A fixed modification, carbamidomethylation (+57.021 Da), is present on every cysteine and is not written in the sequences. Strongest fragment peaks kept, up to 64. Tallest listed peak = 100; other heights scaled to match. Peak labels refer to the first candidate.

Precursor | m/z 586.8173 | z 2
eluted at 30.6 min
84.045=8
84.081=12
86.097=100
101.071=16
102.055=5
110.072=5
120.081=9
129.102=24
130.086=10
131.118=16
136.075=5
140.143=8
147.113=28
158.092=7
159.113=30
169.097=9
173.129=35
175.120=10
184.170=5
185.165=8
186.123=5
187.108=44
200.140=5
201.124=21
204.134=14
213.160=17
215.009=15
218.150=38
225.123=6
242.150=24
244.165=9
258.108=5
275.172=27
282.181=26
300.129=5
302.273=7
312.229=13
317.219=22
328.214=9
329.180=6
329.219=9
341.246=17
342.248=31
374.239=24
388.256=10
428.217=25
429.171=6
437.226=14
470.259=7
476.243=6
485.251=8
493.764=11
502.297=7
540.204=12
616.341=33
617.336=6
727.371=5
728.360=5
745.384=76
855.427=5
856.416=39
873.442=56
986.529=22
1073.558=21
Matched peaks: immonium E-H2O = 84.045, immonium K-NH3 = 84.081, immonium L/I = 86.097, immonium Q = 101.071, immonium E = 102.055, y1-H2O = 129.102, y1-NH3 = 130.086, y1 = 147.113, a2 = 159.113, b2-H2O = 169.097, b2 = 187.108, y2-H2O = 200.140, y2-NH3 = 201.124, y2 = 218.150, int(LQ) = 242.150, int(QE) = 258.108, b3-H2O = 282.181, int(NNA) = 300.129, y3 = 317.219, int(SLQ) = 329.180, y4 = 388.256, y8-H2O(2+) = 428.217, int(ENNA) = 429.171, y8(2+) = 437.226, y9-NH3(2+) = 485.251, y9(2+) = 493.764, y5 = 502.297, y6 = 616.341, y7-H2O = 727.371, y7-NH3 = 728.360, y7 = 745.384, y8-H2O = 855.427, b8 = 856.416, y8 = 873.442, y9 = 986.529, y10 = 1073.558
Sequence: VSLQENNAVAK
Reliability: 0.99
Chemical formula: C49H85N15O18; Mass error: +0.3 ppm; Share of listed intensity explained: 69%; From protein: Alkaline phosphatase (Esi_0016_0048, D7FLI4); Taxon: Ectocarpus siliculosus; Precursor neutral mass: 1171.620 Da; Cleavage: one end was not made by the enzyme

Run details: The biological source of the sample is Ectocarpus siliculosus. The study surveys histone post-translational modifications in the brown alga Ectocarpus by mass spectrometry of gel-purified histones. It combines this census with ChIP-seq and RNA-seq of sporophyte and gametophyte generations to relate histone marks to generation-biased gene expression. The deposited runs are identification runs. Recorded for this sample: strain: Ec32; material: histones from isolated nuclei; extract: acid-extracted histones, SDS-PAGE gel band, protease digest. Proteolysis was carried out with trypsin. Peptides were fragmented with HCD and the spectra were recorded on Q Exactive HF-X.